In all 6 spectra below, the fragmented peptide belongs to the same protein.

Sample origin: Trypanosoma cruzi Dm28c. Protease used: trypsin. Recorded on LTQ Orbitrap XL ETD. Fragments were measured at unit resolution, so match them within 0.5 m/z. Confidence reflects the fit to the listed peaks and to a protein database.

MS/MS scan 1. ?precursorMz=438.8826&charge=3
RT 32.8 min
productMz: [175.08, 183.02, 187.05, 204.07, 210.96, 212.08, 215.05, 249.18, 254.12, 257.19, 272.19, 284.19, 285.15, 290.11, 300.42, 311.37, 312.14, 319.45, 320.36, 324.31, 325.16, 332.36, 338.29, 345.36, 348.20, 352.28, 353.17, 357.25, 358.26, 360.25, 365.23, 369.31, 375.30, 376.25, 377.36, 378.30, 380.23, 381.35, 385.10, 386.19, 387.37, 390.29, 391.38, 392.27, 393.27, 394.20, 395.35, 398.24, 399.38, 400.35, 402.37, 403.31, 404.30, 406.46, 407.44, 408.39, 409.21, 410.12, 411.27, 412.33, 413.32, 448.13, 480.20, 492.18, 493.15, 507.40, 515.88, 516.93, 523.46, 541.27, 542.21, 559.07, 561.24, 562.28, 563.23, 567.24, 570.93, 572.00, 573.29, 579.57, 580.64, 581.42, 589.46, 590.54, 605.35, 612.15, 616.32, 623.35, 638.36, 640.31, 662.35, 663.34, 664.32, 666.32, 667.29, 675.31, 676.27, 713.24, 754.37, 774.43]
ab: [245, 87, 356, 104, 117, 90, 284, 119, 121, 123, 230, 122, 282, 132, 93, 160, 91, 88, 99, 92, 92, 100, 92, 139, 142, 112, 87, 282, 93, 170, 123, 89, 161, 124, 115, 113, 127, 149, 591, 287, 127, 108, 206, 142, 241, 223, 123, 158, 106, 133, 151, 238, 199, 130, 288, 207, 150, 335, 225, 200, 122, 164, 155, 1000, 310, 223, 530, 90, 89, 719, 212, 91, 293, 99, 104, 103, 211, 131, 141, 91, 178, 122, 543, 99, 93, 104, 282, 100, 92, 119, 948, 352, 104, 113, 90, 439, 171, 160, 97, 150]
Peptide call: HFYLNVNHDR (almost certain)
Fragment ions:
y1+	175.08
b2+	285.15
y2+	290.11
y3-NH3+	410.12
b3+	448.13
y8++	515.88
y4+	541.27
y4+ M+1	542.21
b4+	561.24
b4+ M+1	562.28
b9++	570.93
y9++	589.46
y5+	640.31
b5+	675.31
b5+ M+1	676.27
y6+	754.37
b6+	774.43

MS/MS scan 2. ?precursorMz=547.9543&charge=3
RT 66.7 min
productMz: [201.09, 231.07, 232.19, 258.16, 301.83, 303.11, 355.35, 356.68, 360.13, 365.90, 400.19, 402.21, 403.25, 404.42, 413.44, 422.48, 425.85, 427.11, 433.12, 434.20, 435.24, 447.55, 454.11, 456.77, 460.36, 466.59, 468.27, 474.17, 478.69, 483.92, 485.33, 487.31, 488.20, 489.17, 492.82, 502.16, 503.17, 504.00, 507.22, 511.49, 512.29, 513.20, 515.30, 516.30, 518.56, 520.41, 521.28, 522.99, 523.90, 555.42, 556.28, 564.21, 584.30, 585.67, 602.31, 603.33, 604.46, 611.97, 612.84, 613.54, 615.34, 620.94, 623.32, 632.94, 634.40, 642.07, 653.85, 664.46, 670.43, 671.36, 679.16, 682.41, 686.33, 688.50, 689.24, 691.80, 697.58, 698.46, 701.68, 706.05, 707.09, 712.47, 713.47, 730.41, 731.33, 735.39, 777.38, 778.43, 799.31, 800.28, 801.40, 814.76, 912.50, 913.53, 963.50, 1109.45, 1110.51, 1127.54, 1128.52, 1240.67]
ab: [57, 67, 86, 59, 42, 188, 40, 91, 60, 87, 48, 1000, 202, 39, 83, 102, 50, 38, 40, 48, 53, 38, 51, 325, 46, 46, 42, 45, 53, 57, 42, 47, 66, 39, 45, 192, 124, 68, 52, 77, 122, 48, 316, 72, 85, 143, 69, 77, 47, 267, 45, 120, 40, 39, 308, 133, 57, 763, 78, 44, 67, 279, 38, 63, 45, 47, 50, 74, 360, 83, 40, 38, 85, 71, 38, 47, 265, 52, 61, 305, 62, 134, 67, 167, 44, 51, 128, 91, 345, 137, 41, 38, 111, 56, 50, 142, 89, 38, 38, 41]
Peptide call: TEEYYLLQSLVAGR (almost certain)
Fragment ions:
b2+	231.07
y2+	232.19
y3+	303.11
y7-H2O++	356.68
b3+	360.13
y7++	365.90
y4+	402.21
y4+ M+1	403.25
y8-H2O++	413.44
y8++	422.48
b7++	456.77
y5+	515.30
y5+ M+1	516.30
b9-H2O++	555.42
b9++	564.21
y6-H2O+	584.30
y6+	602.31
y6+ M+1	603.33
b10-H2O++	611.97
b10++	620.94
b11++	670.43
b5+	686.33
b12++	706.05
y7+	730.41
y7+ M+1	731.33
b6+	799.31
b6+ M+1	800.28
b7+	912.50
b7+ M+1	913.53
b9-H2O+	1109.45
b9-H2O+ M+1	1110.51
b9+	1127.54
b10+	1240.67

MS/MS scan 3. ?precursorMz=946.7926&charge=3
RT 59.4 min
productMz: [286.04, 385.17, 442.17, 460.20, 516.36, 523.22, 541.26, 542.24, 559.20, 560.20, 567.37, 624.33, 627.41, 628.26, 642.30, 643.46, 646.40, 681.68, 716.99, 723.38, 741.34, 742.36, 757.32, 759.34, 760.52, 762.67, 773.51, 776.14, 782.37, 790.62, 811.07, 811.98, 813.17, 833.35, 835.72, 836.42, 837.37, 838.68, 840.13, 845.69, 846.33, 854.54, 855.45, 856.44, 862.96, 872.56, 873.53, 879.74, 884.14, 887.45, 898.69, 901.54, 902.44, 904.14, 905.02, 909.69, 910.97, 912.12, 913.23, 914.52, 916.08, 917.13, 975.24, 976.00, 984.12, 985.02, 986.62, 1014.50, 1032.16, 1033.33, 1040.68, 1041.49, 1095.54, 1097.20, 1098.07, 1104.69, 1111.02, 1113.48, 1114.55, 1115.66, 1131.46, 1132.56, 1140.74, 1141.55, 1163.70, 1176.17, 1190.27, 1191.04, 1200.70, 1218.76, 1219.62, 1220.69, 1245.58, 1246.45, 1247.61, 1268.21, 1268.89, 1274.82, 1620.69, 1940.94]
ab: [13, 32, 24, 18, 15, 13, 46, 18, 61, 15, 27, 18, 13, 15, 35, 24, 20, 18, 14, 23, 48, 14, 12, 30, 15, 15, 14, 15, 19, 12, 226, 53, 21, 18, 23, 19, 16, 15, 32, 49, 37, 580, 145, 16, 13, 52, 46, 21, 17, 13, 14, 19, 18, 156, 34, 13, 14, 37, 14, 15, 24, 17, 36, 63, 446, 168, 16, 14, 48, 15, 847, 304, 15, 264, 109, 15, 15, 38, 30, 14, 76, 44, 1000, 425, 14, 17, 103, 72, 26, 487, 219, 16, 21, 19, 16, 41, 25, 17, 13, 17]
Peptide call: SDTVGVSILC[Carbamidomethyl]VSPYDQSTFHELQQK (almost certain)
Fragment ions:
b5-H2O+	442.17
b6+	559.20
b6+ M+1	560.20
b7+	646.40
b8-H2O+	741.34
b8-H2O+ M+1	742.36
b8+	759.34
b8+ M+1	760.52
y13++	811.07
y14++	854.54
b9+	872.56
y15++	904.14
y16++	984.12
y17++	1040.68
y18++	1097.20
b11-H2O+	1113.48
b11-H2O+ M+1	1114.55
b11+	1131.46
b11+ M+1	1132.56
y19++	1140.74
y20++	1190.27
y21++ or b22++	1218.76
y10+	1245.58
y10+ M+1	1246.45
y22++	1268.21

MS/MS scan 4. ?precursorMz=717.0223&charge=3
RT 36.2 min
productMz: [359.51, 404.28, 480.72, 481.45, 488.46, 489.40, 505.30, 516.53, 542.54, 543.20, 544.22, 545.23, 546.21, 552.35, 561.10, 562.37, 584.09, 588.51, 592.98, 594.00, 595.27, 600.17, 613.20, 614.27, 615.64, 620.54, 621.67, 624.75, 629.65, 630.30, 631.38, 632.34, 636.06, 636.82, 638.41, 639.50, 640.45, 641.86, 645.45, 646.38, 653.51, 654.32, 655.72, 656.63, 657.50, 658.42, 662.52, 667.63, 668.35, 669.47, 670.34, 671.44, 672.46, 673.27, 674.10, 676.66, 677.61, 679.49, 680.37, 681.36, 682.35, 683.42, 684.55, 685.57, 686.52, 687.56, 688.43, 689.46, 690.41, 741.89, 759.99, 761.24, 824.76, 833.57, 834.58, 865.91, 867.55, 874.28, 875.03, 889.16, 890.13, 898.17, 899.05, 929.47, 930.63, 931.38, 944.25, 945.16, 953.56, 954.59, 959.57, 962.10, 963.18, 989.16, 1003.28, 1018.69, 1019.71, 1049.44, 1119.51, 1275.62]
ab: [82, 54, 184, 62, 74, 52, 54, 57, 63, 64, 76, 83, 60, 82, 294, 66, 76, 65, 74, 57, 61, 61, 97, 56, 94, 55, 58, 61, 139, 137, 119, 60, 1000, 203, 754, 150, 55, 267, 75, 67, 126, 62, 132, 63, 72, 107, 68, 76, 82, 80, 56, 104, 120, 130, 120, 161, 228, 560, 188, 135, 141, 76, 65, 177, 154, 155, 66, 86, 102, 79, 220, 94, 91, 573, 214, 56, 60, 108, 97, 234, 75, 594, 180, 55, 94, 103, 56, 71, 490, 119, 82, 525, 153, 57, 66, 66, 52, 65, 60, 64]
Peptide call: ILQEFKDGEENESGIRER (almost certain)
Fragment ions:
y8++	480.72
y9++	545.23
b10++	595.27
y5+	630.30
y11++	638.41
y16+++	641.86
y17+++	679.49
y13++	759.99
y14++	833.57
b7+	874.28
y15++	898.17
b8+	931.38
y16++	962.10
y17++	1018.69
y11+	1275.62

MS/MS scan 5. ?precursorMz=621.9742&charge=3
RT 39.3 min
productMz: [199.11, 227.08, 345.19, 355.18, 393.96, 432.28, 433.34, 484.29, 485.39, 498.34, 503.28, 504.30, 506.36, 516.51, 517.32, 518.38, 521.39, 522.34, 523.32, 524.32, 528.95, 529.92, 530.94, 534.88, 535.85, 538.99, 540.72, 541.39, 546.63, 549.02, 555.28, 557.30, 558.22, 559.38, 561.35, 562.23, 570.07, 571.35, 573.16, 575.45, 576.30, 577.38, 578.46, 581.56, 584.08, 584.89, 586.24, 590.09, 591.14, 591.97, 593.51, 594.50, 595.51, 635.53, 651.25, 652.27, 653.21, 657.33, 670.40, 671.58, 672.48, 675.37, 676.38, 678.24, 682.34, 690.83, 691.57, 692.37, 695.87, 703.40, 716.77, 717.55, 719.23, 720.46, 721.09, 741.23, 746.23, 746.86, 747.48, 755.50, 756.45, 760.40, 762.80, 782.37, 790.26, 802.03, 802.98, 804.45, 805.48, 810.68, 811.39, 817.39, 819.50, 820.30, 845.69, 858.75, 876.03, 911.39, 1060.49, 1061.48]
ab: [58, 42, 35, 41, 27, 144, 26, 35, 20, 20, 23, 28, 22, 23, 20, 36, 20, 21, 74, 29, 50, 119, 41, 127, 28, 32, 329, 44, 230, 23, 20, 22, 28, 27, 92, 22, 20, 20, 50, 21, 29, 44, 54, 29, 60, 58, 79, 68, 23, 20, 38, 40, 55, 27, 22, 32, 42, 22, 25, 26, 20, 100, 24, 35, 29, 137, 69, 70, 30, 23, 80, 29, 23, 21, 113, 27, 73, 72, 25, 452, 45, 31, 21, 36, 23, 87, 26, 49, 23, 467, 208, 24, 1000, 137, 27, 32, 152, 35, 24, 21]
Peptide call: ILQEFKDGEENESGIR (almost certain)
Fragment ions:
y3+	345.19
b3+	355.18
y4+	432.28
y4+ M+1	433.34
b4+	484.29
y14-H2O+++	540.72
y14+++	546.63
y5+	561.35
y5+ M+1	562.23
y6+	675.37
y6+ M+1	676.38
y12++	690.83
y13++	755.50
y7+	804.45
y7+ M+1	805.48
y14-H2O++	810.68
y14++	819.50
y15++	876.03
b9+	1060.49
b9+ M+1	1061.48

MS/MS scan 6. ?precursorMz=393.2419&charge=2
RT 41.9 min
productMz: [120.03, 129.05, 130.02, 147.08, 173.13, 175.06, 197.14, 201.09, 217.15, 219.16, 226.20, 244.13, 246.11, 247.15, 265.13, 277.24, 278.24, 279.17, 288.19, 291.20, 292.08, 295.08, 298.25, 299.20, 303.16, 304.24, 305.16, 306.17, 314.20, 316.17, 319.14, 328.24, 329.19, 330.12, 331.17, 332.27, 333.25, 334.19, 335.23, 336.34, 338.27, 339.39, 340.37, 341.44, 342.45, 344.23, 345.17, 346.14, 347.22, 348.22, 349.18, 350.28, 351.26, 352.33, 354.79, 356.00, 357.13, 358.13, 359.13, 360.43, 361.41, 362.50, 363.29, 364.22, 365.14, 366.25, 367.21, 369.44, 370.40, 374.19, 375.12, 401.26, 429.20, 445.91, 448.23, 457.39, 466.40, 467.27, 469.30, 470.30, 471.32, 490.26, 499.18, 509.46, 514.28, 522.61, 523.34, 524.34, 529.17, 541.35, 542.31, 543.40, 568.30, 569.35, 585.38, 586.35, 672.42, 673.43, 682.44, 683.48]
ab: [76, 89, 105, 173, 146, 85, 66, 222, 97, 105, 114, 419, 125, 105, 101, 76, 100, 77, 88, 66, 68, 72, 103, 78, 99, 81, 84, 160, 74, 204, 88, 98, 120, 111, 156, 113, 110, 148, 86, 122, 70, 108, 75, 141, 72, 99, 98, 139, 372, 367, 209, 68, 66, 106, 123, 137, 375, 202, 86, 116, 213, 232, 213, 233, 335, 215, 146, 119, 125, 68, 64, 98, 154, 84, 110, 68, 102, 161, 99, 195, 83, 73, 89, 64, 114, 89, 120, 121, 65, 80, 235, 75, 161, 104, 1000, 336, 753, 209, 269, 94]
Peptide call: LSDLIPK (almost certain)
Fragment ions:
y1-H2O+	129.05
y1-NH3+	130.02
y1+	147.08
a2+	173.13
b2+	201.09
y2+	244.13
a3+	288.19
b3+	316.17
y3+	357.13
b4+	429.20
y4+	470.30
y4+ M+1	471.32
b5+	542.31
b5+ M+1	543.40
y5+	585.38
y5+ M+1	586.35
y6+	672.42
y6+ M+1	673.43

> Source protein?
ATP-dependent RNA helicase (TCDM_04530, V5BGH6).

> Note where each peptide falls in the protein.
LSDLIPK (14-20), HFYLNVNHDR (311-320), ILQEFKDGEENESGIR (381-396), ILQEFKDGEENESGIRER (381-398), TEEYYLLQSLVAGR (429-442), SDTVGVSILCVSPYDQSTFHELQQK (443-467).

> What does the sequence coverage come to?
Residues covered: 74; residues in the protein: 517; coverage: 14%.